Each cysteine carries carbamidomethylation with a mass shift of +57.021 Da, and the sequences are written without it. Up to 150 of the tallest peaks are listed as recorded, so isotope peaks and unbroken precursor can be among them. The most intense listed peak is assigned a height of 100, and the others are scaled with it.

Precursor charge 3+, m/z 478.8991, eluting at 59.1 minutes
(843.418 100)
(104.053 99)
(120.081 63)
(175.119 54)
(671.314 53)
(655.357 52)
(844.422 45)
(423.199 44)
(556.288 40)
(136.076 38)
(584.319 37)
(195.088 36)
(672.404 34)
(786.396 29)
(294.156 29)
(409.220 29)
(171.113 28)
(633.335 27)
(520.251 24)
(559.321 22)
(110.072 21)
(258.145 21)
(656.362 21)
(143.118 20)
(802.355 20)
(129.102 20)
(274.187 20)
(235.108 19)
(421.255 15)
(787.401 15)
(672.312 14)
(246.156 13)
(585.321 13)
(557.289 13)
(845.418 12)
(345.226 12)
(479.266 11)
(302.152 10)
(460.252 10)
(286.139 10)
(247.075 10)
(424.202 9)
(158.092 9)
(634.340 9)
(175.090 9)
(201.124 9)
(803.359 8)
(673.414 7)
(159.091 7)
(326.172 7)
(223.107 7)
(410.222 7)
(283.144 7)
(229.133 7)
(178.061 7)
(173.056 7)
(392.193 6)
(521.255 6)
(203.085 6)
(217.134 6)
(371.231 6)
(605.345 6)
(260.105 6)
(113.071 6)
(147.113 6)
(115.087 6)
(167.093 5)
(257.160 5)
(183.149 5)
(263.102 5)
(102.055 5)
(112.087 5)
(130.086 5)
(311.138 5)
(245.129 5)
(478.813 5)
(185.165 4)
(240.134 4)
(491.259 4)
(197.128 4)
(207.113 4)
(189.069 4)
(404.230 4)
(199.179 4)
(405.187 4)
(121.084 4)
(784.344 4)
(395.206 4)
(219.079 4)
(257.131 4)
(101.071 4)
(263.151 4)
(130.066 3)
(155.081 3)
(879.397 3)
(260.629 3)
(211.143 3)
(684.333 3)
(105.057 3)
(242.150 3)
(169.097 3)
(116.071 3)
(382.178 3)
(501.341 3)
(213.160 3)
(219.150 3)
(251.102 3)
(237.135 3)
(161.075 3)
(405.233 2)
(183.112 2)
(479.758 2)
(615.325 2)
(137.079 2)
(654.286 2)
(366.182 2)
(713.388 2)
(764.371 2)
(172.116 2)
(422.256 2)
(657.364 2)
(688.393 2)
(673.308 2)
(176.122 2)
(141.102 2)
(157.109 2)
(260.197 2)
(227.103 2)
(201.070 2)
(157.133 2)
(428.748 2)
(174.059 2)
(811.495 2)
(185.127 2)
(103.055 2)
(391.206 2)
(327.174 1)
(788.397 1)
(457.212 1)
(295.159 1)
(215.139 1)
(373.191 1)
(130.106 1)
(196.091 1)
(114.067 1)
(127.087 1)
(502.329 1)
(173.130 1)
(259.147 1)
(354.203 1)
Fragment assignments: 102.055 immonium E, 104.053 immonium M, 105.057 immonium M M+1, 110.072 immonium H, 112.087 immonium R-NH3, 120.081 immonium F, 121.084 immonium F M+1, 136.076 immonium Y, 137.079 immonium Y M+1, 157.109 y1-H2O, 158.092 y1-NH3, 167.093 a2, 175.119 y1, 176.122 y1 M+1, 183.149 int PL-CO, 195.088 b2, 196.091 b2 M+1, 207.113 int YA-CO, 211.143 int PL, 219.079 int MD-CO, 227.103 int EP, 229.133 y2-NH3, 235.108 int YA, 237.135 int HV, 246.156 y2, 247.075 int MD, 260.629 b5 2+, 263.102 int DF, 283.144 int FY-CO, 294.156 b3, 295.159 b3 M+1, 311.138 int FY, 326.172 int VEP, 327.174 int VEP M+1, 382.178 int FYA, 391.206 y3-H2O, 392.193 y3-NH3, 395.206 a4, 405.187 b4-H2O, 409.220 y3, 410.222 y3 M+1, 423.199 b4, 424.202 b4 M+1, 457.212 int PLMD, 520.251 b5, 521.255 b5 M+1, 556.288 y4, 557.289 y4 M+1, 605.345 a6, 615.325 b6-H2O, 633.335 b6, 634.340 b6 M+1, 654.286 y5-NH3, 671.314 y5, 672.312 y5 M+1, 764.371 b7, 784.344 y6-H2O, 802.355 y6, 803.359 y6 M+1, 879.397 b8
Peptide candidates:
- GHVEPLMDFYAR [high, 99%]
Precursor error: -0.5 ppm | Matched intensity: 51% | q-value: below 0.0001 | Source protein: Lipoprotein (MXAN_2563, Q1D991) | Position in protein: 128-139 | Protein's organism: Myxococcus xanthus
Probably co-isolated: IGMAYFVR (2+, m/z 478.76): 171.113 b2, 274.187 y2, 302.152 b3, 373.191 b4, 421.255 y3, 584.319 y4, 655.357 y5, 786.396 y6, 843.418 y7

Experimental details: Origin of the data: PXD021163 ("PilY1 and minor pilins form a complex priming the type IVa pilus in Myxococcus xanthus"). The sample under study is from Myxococcus xanthus DK 1622. Experimental condition: strain: DK1622 derivative. The protease here was trypsin. Mass spectrometer: Q Exactive.